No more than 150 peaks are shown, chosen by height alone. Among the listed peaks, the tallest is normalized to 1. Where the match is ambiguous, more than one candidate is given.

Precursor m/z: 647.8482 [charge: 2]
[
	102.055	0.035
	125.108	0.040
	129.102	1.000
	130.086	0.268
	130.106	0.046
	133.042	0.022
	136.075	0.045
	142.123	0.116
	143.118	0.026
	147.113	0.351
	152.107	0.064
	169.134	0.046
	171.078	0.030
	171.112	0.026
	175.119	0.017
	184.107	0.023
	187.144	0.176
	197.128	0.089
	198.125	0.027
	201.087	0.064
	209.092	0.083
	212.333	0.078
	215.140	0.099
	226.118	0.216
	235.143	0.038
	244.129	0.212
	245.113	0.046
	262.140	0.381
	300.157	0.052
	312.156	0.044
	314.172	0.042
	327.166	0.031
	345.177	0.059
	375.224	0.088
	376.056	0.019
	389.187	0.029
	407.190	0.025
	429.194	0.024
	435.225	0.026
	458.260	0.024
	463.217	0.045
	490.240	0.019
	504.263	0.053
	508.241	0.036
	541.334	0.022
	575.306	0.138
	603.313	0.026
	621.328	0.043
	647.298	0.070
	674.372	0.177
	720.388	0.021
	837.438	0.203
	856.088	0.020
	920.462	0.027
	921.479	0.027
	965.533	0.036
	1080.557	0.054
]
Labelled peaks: y1-H2O (129.102), y2 (262.140), y1 (147.113), y1-NH3 (130.086), y2-H2O (244.129), y7 (837.438), y6 (674.372), a2 (187.144), y5 (575.306), b2 (215.140), b2-H2O (197.128), y3 (375.224), internal AE (201.087), internal TDK (345.177), y9 (1080.557), y4 (504.263), internal VAE (300.157), y1-H2O isotope (130.106), y2-NH3 (245.113), imm(Y) (136.075), internal YVAE (463.217), b3-H2O (312.156), b5 (621.328), internal AEI (314.172), y8 (965.533), internal TDKY (508.241), imm(E) (102.055), internal TDK-H2O (327.166), b8 (920.462), internal VA-CO (143.118), internal VA (171.112), b5-H2O (603.313), internal DKY (407.190), b4 (458.260), b6 (720.388)
Assignment: LTDKYVAEIDK (99%)
PTMs: none; Formula: C58H95N13O20; Monoisotopic mass: 1293.6816 Da; Mass error: +0.2 ppm; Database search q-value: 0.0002; Protein match: Ribosome-recycling factor (frr, Q0KA19); Species: Cupriavidus necator; Measured neutral mass: 1293.682 Da; Order taken from the database: L1-T2

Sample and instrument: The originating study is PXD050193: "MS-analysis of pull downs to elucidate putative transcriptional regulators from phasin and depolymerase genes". Taxon: Cupriavidus necator H16. Sample conditions: strain: Re2058/pCB113 (derived from H16); material: promoter pull-down eluate from crude protein extract; medium: mineral salts medium with canola oil and urea; treatment: promoter DNA pull-down. Protease used: trypsin. The mass spectrometer used for acquisition was Q Exactive HF. Multiply charged fragments may be listed at their singly charged m/z, since the data were charge-deconvoluted.